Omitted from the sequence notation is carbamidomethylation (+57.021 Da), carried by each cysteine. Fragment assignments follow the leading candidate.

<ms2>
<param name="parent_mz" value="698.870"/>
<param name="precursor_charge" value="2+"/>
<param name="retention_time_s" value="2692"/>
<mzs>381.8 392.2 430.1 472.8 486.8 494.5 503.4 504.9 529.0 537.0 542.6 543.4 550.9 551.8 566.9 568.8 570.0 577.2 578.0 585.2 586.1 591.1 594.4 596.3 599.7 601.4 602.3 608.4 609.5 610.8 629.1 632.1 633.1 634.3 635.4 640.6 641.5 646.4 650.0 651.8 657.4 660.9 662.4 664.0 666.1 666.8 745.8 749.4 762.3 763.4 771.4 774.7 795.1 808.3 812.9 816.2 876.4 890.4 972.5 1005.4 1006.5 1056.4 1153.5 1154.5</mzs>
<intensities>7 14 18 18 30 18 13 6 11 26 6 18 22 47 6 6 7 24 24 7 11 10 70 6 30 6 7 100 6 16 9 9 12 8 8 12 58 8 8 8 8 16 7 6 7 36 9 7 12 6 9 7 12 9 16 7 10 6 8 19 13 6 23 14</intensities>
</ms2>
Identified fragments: y3 at 392.2; y9++ at 529.0; b10++ at 551.8; y10++ at 577.2; b11++ at 608.4; y11++ at 641.5; b7-H2O at 816.2; b9 at 1005.4; b9 M+1 at 1006.5; y9 at 1056.4; y10 at 1153.5; y10 M+1 at 1154.5
First choice: DKPHRLSGNPIY
Chance of being right: 99%
Competing matches: none
Elemental formula: C62H97N19O18
Calculated mass: 1395.7259 Da
Matched intensity: 34%
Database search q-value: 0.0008
Protein match: Delta(24(24(1)))-sterol reductase (sts1, P36209)
Species: Schizosaccharomyces pombe
Precursor neutral mass: 1395.725 Da
Order taken from the database: H4-N9

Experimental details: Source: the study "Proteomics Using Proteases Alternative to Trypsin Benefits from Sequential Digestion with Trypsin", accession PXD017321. Taxon: Schizosaccharomyces pombe OY26. Instrument and fragmentation method: LTQ Orbitrap Elite, CID. Low-resolution MS/MS; allow 0.5 m/z on fragment masses.